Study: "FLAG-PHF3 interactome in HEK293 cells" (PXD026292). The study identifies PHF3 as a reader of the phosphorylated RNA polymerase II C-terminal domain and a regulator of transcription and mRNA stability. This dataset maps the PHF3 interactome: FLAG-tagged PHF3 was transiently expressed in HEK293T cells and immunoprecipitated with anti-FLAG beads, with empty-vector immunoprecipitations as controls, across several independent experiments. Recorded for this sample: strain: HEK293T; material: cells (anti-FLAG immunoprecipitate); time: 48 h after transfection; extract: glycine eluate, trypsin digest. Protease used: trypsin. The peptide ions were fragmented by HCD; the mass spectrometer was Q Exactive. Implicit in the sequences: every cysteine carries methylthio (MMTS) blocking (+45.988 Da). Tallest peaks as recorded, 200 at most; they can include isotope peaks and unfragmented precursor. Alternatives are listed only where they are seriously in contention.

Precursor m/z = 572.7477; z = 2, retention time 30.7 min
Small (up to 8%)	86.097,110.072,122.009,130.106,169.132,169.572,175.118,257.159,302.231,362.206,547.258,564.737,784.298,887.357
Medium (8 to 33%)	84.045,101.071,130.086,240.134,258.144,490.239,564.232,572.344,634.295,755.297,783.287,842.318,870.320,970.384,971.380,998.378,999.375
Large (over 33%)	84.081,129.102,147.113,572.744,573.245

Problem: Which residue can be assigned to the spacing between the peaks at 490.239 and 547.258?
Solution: Difference 57.019, in line with glycine (G) (residue mass 57.021).

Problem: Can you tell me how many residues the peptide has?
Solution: 10 residues in total.

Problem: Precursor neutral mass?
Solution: 1143.481 Da, calculated as (m/z − 1.00728) × 2.

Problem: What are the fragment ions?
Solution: 147.113 y1 +K, 362.206 y3 +SQ, 490.239 b4, 547.258 b5 +G, 634.295 b6 +S, 783.287 b7 +C, 870.320 b8 +S, 998.378 b9 +Q, 129.102 y1-H2O, 130.086 y1-NH3, 257.159 y2-H2O, 258.144 y2-NH3, 970.384 y9-H2O, 755.297 a7, 564.232 prec-NH3++, 572.744 prec++, 84.045 immonium E-H2O, 84.081 immonium K-NH3, 101.071 immonium Q, 130.106 y1-H2O M+1, 564.737 prec-NH3++ M+1, 573.245 prec++ M+1, 971.380 y9-H2O M+1, 999.375 b9 M+1

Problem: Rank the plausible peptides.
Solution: RGFEGSCSQK
Estimated confidence: almost certain, 99%

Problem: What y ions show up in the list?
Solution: y1 and y3.

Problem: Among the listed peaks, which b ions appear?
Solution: b4, b5, b6, b7, b8 and b9.